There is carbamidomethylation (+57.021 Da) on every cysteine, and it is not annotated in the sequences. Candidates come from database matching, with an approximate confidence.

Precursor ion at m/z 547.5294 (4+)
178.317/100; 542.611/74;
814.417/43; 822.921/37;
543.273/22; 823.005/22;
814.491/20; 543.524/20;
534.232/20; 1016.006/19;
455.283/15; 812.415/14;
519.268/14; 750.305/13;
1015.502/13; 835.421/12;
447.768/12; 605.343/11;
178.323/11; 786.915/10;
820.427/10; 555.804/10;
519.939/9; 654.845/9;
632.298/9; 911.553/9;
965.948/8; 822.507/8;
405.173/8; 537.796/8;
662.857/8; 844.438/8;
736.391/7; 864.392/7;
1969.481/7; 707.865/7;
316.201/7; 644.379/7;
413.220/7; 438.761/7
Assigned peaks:
y(3)	405.173
y(5)	632.298
z(7)	864.392
b(13)^3	519.268
b(14)^2	835.421
c(5)^2	316.201
c(10)^2	605.343
c(11)^2	662.857
c(12)^2	736.391
c(13)^2	786.915
c(17)^2	1015.502
prec-17^4	543.273
prec-17^4 iso1	543.524
c(17)^2 iso1	1016.006
Matches:
- LKKPM[+15.9949]NFGFLDFTNLDDR	90%
Molecular formula: C99H151N25O29S
Calculated mass: 2186.0830 Da
Explained intensity: 25%
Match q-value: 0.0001
Observed mass: 2186.088 Da
Order not shown by the fragments: L1-M5, N6-L10

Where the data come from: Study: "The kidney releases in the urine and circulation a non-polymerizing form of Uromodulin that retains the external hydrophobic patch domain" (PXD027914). Sample conditions: organism: Homo sapiens; method: Orbitrap Fusion Lumos, trypsin digest, EThcD. Digestion: trypsin. MS/MS fragmentation: EThcD.